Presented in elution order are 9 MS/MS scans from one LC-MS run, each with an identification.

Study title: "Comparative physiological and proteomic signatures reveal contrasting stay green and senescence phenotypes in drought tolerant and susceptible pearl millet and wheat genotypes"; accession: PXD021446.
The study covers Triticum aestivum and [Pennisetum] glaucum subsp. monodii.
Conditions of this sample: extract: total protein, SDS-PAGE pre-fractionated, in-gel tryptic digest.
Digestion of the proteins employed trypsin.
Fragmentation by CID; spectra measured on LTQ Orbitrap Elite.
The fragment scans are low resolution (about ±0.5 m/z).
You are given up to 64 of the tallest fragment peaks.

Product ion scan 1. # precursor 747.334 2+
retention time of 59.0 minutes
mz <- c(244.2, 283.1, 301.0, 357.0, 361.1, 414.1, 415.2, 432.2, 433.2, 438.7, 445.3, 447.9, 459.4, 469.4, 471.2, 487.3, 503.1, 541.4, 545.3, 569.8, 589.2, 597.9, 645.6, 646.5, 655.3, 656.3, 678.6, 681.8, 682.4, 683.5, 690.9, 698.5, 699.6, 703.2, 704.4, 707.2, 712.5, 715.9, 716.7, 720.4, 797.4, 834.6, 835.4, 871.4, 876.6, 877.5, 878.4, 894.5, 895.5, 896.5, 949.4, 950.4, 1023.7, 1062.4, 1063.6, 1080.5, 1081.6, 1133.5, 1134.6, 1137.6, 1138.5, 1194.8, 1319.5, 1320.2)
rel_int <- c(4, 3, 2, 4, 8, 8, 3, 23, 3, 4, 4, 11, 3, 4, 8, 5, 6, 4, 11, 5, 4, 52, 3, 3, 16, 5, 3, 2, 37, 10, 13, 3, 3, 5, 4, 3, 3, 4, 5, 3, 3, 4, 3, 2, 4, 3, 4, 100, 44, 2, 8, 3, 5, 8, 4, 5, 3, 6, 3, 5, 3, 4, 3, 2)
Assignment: (+42.01)-AADGGGEPDHLAGER
Confidence: secure
Modifications: acetylation on the N-terminus; Explained intensity: 73%; Protein match: Acyl-coenzyme A oxidase (CFC21_106354, A0A9R1ME11); Measured neutral mass: 1492.653 Da
Assignments: 357.0 [b(4)]; 361.1 [y(3)]; 414.1 [b(5)]; 432.2 [y(4)]; 433.2 [y(4) M+1]; 447.9 [y(8)++]; 471.2 [b(6)]; 545.3 [y(5)]; 597.9 [y(12)++]; 655.3 [y(13)++]; 682.4 [y(6)]; 683.5 [y(6) M+1]; 690.9 [y(14)++]; 797.4 [y(7)]; 894.5 [y(8)]; 895.5 [y(8) M+1]; 949.4 [b(10)]; 950.4 [b(10) M+1]; 1080.5 [y(10)]; 1081.6 [y(10) M+1]; 1133.5 [b(12)]; 1134.6 [b(12) M+1]; 1137.6 [y(11)]; 1138.5 [y(11) M+1]; 1319.5 [b(14)]

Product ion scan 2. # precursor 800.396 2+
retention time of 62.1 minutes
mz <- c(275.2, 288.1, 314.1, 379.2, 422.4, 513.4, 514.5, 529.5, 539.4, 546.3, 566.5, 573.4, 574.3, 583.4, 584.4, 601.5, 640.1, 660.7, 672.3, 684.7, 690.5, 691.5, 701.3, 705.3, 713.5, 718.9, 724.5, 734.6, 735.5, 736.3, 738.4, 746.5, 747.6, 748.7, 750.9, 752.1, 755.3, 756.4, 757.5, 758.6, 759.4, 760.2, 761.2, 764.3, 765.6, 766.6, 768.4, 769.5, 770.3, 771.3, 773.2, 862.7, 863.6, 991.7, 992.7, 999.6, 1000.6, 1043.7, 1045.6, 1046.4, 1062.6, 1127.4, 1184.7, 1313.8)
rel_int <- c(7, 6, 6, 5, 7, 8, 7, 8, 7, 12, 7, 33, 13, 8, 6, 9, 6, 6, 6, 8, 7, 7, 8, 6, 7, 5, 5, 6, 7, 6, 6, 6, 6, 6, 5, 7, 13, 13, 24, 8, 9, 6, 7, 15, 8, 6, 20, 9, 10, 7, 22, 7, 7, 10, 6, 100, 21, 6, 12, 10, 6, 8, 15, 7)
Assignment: TWQGQPENIEAAQK
Confidence: probable
Modifications: none; Explained intensity: 38%; Measured neutral mass: 1598.777 Da
Assignments: 275.2 [y(2)]; 288.1 [b(2)]; 546.3 [y(5)]; 573.4 [a(5)]; 583.4 [b(5)-H2O]; 601.5 [b(5)]; 755.3 [y(7)-H2O]; 773.2 [y(7)]; 999.6 [y(9)]; 1000.6 [y(9) M+1]; 1127.4 [y(10)]; 1184.7 [y(11)]

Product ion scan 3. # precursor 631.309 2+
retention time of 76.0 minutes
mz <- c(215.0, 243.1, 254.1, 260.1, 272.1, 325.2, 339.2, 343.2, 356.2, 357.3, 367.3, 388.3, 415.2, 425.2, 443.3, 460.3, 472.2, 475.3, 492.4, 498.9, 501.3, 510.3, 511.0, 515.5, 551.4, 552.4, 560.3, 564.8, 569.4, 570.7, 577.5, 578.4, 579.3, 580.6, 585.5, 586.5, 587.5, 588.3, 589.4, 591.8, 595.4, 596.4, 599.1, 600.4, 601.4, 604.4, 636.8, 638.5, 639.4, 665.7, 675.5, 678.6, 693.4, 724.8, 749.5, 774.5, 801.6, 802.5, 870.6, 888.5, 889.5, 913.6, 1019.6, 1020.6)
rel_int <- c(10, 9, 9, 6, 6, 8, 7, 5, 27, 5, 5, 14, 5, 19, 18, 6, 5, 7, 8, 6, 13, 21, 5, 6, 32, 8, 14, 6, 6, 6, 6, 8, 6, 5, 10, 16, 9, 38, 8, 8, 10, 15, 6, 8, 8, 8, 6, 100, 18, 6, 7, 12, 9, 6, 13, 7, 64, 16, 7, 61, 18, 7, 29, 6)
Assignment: ELMSYSYGALK
Confidence: secure
Modifications: none; Explained intensity: 54%; Measured neutral mass: 1260.603 Da
Assignments: 243.1 [b(2)]; 356.2 [b(3)-H2O]; 357.3 [b(3)-H2O M+1]; 388.3 [y(4)]; 443.3 [b(4)-H2O]; 510.3 [y(9)++]; 551.4 [y(5)]; 552.4 [y(5) M+1]; 638.5 [y(6)]; 639.4 [y(6) M+1]; 693.4 [b(6)-H2O]; 801.6 [y(7)]; 802.5 [y(7) M+1]; 870.6 [y(8)-H2O]; 888.5 [y(8)]; 889.5 [y(8) M+1]; 913.6 [b(8)-H2O]; 1019.6 [y(9)]; 1020.6 [y(9) M+1]

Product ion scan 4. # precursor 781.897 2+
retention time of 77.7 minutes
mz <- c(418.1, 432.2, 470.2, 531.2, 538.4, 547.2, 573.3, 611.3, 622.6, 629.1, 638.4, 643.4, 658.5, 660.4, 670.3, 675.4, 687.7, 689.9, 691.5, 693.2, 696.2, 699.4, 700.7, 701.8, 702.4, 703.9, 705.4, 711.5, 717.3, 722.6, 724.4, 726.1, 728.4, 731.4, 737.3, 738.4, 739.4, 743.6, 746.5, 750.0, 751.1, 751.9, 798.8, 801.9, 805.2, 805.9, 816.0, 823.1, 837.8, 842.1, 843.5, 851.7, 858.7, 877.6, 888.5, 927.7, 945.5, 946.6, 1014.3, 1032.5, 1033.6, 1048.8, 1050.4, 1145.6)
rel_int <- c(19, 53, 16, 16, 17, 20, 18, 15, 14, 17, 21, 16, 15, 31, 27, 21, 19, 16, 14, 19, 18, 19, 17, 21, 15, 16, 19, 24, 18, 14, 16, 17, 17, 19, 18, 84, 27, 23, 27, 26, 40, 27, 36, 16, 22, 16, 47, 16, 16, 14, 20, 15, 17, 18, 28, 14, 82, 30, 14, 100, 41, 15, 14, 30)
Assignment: AAQM(+15.99)LSGIDLDSGIR
Confidence: secure
Modifications: oxidation on M4; Explained intensity: 33%; Measured neutral mass: 1561.779 Da
Assignments: 418.1 [b(4)]; 432.2 [y(4)]; 531.2 [b(5)]; 547.2 [y(5)]; 573.3 [y(11)++]; 643.4 [y(6)-NH3]; 660.4 [y(6)]; 746.5 [y(14)++]; 888.5 [y(8)]; 945.5 [y(9)]; 946.6 [y(9) M+1]; 1032.5 [y(10)]; 1033.6 [y(10) M+1]; 1145.6 [y(11)]

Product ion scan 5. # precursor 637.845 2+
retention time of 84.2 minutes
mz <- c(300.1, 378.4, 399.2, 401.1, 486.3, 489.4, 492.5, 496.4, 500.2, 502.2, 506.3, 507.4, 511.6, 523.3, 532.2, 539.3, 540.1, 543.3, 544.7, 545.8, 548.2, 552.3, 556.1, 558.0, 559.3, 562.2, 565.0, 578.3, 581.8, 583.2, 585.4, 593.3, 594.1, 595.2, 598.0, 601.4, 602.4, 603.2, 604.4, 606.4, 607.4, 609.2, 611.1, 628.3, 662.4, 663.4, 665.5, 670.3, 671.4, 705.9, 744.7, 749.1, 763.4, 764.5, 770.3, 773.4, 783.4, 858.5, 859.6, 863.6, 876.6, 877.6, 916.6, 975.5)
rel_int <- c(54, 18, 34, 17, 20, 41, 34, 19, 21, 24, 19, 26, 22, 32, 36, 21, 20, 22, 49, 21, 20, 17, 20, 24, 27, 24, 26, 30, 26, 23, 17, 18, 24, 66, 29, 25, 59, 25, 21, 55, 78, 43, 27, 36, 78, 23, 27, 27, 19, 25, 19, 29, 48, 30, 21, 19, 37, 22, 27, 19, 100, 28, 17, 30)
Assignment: DALVLTGLESEK
Confidence: secure
Modifications: none; Explained intensity: 30%; Protein match: Homoserine kinase (CFC21_090573, A0A9R1LEK4); Measured neutral mass: 1273.675 Da
Assignments: 300.1 [b(3)]; 399.2 [b(4)]; 492.5 [y(4)]; 544.7 [y(10)++]; 662.4 [y(6)]; 663.4 [y(6) M+1]; 670.3 [b(7)]; 763.4 [y(7)]; 764.5 [y(7) M+1]; 783.4 [b(8)]; 858.5 [y(8)-H2O]; 876.6 [y(8)]; 877.6 [y(8) M+1]; 975.5 [y(9)]

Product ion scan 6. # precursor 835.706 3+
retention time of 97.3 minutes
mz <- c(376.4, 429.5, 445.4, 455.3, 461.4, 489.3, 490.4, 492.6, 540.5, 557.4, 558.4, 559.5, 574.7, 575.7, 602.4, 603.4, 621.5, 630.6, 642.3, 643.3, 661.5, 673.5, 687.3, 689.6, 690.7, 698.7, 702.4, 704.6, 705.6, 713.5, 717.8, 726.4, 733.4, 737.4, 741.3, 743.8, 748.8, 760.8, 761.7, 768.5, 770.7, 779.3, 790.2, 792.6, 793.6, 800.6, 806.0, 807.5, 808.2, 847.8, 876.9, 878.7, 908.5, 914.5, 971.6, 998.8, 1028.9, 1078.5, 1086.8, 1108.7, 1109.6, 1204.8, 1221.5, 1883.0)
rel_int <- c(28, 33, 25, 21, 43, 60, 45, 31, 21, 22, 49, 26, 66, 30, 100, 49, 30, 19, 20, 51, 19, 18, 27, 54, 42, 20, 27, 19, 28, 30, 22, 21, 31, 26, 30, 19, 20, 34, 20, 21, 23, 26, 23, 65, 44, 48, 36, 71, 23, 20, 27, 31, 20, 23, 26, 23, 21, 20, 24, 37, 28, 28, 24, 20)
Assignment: EDISSFENGEIYDQADAEGFIR
Confidence: probable
Modifications: none; Explained intensity: 23%; Measured neutral mass: 2504.096 Da
Assignments: 445.4 [b(4)]; 492.6 [y(4)]; 602.4 [b(11)-H2O++]; 621.5 [y(5)]; 661.5 [b(6)-H2O]; 792.6 [y(14)++]; 807.5 [y(7)]; 878.7 [y(8)]; 998.8 [b(18)-H2O++]; 1108.7 [b(10)]; 1109.6 [b(10) M+1]

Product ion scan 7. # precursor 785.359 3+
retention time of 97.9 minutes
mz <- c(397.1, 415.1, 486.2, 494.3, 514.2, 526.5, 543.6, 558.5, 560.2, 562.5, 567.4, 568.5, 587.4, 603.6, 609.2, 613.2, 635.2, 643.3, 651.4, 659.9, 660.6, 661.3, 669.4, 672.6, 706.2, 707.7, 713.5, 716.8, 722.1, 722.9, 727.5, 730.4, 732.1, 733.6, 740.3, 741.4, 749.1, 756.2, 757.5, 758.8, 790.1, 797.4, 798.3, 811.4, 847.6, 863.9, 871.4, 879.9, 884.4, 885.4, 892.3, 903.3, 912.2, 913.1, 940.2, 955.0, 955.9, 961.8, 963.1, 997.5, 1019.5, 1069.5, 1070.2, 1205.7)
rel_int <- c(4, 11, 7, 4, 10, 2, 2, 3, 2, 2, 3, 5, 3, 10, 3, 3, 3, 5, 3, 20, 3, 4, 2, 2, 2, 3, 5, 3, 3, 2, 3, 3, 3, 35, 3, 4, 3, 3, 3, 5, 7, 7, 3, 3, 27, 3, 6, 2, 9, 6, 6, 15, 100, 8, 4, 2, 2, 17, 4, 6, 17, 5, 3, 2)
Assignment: ESTDVEDLFIAHISGMDTM(+15.99)AR
Confidence: probable
Modifications: oxidation on M19; Explained intensity: 68%; Measured neutral mass: 2353.055 Da
Assignments: 415.1 [b(4)-H2O]; 494.3 [y(4)]; 514.2 [b(5)-H2O]; 603.6 [y(11)++]; 609.2 [y(5)]; 643.3 [b(6)-H2O]; 659.9 [y(12)++]; 661.3 [b(6)]; 733.6 [y(13)++]; 740.3 [y(6)]; 790.1 [y(14)++]; 797.4 [y(7)]; 798.3 [y(7) M+1]; 847.6 [y(15)++]; 871.4 [b(8)-H2O]; 884.4 [y(8)]; 885.4 [y(8) M+1]; 903.3 [y(16)-H2O++ or y(16)-NH3++]; 912.2 [y(16)++]; 961.8 [y(17)++]; 997.5 [y(9)]; 1069.5 [y(19)++]

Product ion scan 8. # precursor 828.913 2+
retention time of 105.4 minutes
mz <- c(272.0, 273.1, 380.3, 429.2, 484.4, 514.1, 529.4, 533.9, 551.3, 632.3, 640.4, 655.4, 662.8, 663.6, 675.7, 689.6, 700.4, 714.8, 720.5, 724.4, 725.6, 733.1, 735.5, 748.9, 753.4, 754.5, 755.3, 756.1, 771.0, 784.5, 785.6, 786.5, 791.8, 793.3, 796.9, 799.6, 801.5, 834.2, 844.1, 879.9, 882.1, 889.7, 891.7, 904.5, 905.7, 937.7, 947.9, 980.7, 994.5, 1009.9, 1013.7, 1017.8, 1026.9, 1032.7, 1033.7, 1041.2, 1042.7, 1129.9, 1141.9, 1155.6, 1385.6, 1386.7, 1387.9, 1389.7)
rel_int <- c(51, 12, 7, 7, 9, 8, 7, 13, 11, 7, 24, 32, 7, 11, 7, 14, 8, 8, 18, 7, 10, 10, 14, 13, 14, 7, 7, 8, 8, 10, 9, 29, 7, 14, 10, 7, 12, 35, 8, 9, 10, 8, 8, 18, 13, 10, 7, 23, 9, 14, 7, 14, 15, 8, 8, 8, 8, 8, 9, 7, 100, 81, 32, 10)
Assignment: (-17.03)-QFFPHLALGFEDPR
Confidence: secure
Modifications: cyclisation to pyroglutamate on the N-terminus; Explained intensity: 39%; Measured neutral mass: 1655.811 Da
Assignments: 272.0 [y(2)]; 640.4 [b(5)]; 720.5 [y(6)]; 735.5 [b(6)-H2O]; 753.4 [b(6)]; 754.5 [b(6) M+1]; 904.5 [y(8)]; 937.7 [b(8)]; 994.5 [b(9)]; 1017.8 [y(9)]; 1141.9 [b(10)]; 1385.6 [b(12)]; 1386.7 [b(12) M+1]

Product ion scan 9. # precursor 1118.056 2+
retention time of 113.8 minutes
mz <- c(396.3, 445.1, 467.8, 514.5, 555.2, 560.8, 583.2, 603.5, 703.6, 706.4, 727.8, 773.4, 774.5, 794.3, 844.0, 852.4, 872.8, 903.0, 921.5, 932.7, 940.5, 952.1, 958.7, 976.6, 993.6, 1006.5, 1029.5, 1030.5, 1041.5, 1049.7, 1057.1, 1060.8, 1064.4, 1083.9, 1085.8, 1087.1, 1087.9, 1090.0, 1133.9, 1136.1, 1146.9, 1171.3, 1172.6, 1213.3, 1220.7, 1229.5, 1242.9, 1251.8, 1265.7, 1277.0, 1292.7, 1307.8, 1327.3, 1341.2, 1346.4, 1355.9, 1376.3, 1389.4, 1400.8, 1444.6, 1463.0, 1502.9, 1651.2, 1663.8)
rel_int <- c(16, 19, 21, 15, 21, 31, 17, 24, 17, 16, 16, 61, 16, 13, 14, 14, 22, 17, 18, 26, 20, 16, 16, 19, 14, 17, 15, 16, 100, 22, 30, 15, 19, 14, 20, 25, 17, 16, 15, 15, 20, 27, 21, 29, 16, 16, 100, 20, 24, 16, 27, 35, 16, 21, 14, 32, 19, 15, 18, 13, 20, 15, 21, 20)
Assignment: SGETEDNFIADLAVGLASGQIK
Confidence: probable
Modifications: none; Explained intensity: 27%; Measured neutral mass: 2234.097 Da
Assignments: 514.5 [y(5)-H2O]; 603.5 [y(6)]; 773.4 [y(8)]; 774.5 [y(8) M+1]; 852.4 [a(8)]; 872.8 [y(9)]; 976.6 [b(9)-NH3]; 993.6 [b(9)]; 1242.9 [y(13)]; 1292.7 [b(12)]; 1355.9 [y(14)]; 1463.0 [b(14)]; 1502.9 [b(15)-NH3 or y(15)]